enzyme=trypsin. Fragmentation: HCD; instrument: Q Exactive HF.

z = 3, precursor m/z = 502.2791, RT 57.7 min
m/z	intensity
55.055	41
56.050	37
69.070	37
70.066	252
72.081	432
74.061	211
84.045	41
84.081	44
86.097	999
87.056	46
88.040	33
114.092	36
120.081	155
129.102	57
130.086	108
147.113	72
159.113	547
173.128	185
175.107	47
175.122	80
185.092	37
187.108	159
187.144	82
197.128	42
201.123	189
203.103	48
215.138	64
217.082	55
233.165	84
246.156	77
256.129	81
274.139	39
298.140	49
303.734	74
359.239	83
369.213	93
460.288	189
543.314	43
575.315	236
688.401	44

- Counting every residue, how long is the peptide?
  Length: 14 residues.

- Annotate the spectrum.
  175.122 y1 +R | 246.156 y2 +A | 359.239 y3 +I | 460.288 y4 +T | 575.315 y5 +D | 688.401 y6 +I | 187.108 b2 +SV | 274.139 b3 +S | 256.129 b3-H2O | 369.213 b4-H2O | 159.113 a2 | 173.128 int. SI-CO | 175.107 int. TT-CO | 185.092 int. TT-H2O | 187.144 int. LT-CO | 197.128 int. LT-H2O | 201.123 int. SI | 203.103 int. TT | 215.138 int. LT | 217.082 int. TD | 72.081 immonium V | 74.061 immonium T | 86.097 immonium L/I | 88.040 immonium D

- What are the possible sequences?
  {"SVSILTTDIDTIAR": "99%"}

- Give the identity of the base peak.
  The signal at m/z 86.097 corresponds to immonium L/I, namely the immonium ion of leucine or isoleucine.